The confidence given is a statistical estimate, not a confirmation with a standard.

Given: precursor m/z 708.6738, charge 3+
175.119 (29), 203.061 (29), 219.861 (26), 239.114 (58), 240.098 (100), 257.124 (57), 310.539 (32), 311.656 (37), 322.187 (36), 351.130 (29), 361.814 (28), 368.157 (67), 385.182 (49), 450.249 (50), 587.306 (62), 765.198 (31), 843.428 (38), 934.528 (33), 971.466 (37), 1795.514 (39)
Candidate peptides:
- QQQQQQQQQQQQHQFR (confident)
Elemental formula: C86H134N34O30
Share of listed intensity explained: 67%
Backbone bonds with an ion: 8 of 15
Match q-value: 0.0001
Peaks accounted for: 175.119 is y(1) | 239.114 is b(2)-H2O | 240.098 is b(2)-NH3 | 257.124 is b(2) | 322.187 is y(2) | 368.157 is b(3)-NH3 | 385.182 is b(3) | 450.249 is y(3) | 587.306 is y(4) | 843.428 is y(6) | 971.466 is y(7)

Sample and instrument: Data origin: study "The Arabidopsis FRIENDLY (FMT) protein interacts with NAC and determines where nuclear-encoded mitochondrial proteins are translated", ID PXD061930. The sample material stems from Arabidopsis thaliana. The sample: material: seedlings; time: 8 days growth, 6 h biotin labelling; medium: liquid medium; extract: streptavidin-purified biotinylated proteins, on-bead trypsin digest. Peptides were generated by digestion with trypsin. Which instrument? Q Exactive Plus.